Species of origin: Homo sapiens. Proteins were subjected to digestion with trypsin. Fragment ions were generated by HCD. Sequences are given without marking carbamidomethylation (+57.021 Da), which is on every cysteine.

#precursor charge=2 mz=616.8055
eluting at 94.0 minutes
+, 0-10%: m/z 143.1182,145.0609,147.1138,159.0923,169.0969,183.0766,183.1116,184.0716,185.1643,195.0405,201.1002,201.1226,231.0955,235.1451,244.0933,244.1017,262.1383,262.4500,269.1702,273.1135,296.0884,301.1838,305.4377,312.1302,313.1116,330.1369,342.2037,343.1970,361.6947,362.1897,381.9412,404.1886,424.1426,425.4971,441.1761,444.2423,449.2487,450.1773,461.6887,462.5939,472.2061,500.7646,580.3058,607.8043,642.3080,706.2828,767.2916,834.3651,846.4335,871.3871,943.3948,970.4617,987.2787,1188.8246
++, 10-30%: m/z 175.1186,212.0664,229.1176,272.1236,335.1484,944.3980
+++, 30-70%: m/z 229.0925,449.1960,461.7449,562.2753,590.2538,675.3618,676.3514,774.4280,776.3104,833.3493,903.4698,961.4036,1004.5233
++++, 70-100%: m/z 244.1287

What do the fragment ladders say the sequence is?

Precursor at m/z 616.8055 and 2+, hence neutral mass 1231.596 Da.

The y ions, taken from the C-terminus, build up from water plus a proton (19.018):
y1 175.1186: +156.1008 = R
y2 335.1484: +160.0298 = C(+57.02)
y3 449.1960: +114.0476 = N
y4 562.2753: +113.0793 = L/I
y5 675.3618: +113.0865 = L/I
y6 774.4280: +99.0662 = V
y7 903.4698: +129.0418 = a mass that would fit E
y8 1004.5233: +101.0535 = T
Taking the last y ion from MH+ leaves 228.08 = a gap that may be M + P, or N + N (this step gives no order)

With a proton (1.007) as the starting point, the b ladder from the N-terminus reads:
b2 229.0925: +228.0852 = a gap that may be M + P, or N + N (this step gives no order)
b3 330.1369: +101.0444 = T

Reading, N- to C-terminus: <gap 228.0852>T<gap 129.0418>VLLNCR (unresolved stretches are given as masses). L stands for leucine or isoleucine, which have the same mass.

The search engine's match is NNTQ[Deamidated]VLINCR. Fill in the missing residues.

NN accounts for the 228.0852 gap (calc. 228.086).
Q[Deamidated] accounts for the 129.0418 gap (calc. 129.043).
Its calculated mass is 1231.598 Da, and the precursor gives 1231.596.

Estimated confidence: 99%
Fragment ions:
m/z 175.1186: y1
m/z 201.1002: a2
m/z 212.0664: b2-NH3
m/z 229.0925: b2
m/z 312.1302: b3-H2O
m/z 313.1116: b3-NH3
m/z 330.1369: b3
m/z 335.1484: y2
m/z 342.2037: Q[Deamidated]VL internal
m/z 441.1761: b4-H2O
m/z 449.1960: y3
m/z 562.2753: y4
m/z 607.8043: precursor-H2O^2
m/z 675.3618: y5
m/z 774.4280: y6
m/z 903.4698: y7
m/z 1004.5233: y8